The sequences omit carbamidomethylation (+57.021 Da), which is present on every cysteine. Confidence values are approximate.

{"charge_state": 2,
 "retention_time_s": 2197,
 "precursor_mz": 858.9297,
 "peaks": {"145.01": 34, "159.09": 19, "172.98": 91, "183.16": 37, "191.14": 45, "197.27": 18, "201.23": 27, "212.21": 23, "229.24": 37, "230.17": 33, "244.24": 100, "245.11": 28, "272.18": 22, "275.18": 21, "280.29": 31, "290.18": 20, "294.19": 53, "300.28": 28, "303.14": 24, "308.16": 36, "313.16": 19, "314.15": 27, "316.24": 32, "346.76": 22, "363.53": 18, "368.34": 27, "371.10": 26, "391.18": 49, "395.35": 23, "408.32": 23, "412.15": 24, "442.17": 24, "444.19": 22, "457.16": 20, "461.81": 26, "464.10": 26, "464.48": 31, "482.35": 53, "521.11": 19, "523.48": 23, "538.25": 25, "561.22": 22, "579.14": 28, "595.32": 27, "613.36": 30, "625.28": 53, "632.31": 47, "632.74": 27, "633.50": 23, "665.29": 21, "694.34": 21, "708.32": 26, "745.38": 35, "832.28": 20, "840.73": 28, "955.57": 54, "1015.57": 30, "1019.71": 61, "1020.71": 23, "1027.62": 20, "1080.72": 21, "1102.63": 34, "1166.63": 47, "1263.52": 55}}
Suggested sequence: TAAFCFPIIASMLM(ox)K - good
PTMs: oxidation on M14; Chemical formula: C78H125N17O20S3; Theoretical neutral mass: 1715.8449 Da; Error: -0.0 ppm; Intensity explained: 28%; Backbone bonds with an ion: 9 of 14; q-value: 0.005; From protein: RNA helicase (CHLRE_10g427700v5, A0A2K3D9L7); Protein positions: 212-226
Peaks accounted for:
y2+	294.19
y4+	538.25
y5+	625.28
y8++	461.81
y9+	1019.71
y10+	1166.63
b2+	172.98
b3+	244.24
b4+	391.18
a2+	145.01
y9+ 13C	1020.71

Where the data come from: The specimen is from Chlamydomonas reinhardtii. Recorded for this sample: material: cells; genotype: expressing Venus-3xFLAG-tagged chloroplast protein; treatment: anti-FLAG affinity purification; medium: TP medium, air bubbling, 150 umol photons m-2 s-1 light; extract: FLAG pull-down eluate, in-gel tryptic digest. Digestion: trypsin. Analysis was carried out on Orbitrap Fusion Lumos. Fragments were measured at unit resolution, so match them within 0.5 m/z.